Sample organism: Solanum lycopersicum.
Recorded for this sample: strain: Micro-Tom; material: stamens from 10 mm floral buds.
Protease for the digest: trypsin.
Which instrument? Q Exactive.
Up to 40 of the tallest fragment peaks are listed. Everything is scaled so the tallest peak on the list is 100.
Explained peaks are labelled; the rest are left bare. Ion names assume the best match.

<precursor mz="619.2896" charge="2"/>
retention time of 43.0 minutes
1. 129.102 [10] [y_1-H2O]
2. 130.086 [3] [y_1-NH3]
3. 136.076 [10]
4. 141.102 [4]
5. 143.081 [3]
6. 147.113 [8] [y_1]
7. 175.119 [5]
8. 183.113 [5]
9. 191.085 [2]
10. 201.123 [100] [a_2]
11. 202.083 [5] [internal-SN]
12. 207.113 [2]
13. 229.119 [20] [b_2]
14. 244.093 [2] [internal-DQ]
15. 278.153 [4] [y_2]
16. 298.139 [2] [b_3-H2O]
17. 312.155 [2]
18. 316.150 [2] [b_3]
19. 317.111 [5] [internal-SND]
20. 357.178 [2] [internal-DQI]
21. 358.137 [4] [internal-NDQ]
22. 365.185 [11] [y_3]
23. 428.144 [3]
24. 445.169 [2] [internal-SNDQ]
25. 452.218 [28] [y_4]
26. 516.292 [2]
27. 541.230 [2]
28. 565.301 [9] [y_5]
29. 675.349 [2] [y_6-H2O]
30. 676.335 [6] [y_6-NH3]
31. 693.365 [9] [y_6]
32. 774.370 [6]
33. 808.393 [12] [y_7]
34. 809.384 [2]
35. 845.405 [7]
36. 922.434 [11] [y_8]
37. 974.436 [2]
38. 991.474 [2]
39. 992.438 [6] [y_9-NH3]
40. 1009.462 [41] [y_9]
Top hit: DLSNDQISSMK
Probability: 99%
Modified residues: none
Precursor error: -0.8 ppm
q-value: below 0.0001
Stretches of unproven order: D1-L2